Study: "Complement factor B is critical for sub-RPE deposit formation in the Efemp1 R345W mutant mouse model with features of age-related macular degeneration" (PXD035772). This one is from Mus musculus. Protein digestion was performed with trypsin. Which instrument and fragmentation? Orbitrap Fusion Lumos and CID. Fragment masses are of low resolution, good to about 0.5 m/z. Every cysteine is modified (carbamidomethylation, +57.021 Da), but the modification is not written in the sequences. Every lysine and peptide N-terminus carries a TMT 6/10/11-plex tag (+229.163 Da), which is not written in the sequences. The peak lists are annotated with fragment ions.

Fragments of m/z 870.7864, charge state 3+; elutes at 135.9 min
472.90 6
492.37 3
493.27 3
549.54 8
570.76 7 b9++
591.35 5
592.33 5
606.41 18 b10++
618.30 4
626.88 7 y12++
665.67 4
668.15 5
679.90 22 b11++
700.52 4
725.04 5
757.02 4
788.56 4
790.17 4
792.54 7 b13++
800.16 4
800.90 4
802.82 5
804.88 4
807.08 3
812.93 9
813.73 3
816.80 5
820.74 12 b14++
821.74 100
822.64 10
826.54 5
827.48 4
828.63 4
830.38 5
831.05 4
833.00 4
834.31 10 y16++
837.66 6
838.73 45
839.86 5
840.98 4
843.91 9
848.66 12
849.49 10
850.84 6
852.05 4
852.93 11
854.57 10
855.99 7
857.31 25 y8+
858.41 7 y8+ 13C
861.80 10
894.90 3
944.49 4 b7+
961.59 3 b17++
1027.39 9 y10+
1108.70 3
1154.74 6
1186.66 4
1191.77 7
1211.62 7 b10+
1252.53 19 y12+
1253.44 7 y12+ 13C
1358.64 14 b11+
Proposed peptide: RGDSLGEPVAFPQGLPAGAEEQR - strong
Theoretical neutral mass: 2609.3401 Da | Precursor mass error: -1.0 ppm | Intensity explained: 31% | Backbone bonds with an ion: 8 of 22 | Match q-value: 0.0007 | Residues the ladder does not order: R1-E7, P8-V9, P12-Q13, P16-A17, G18-R23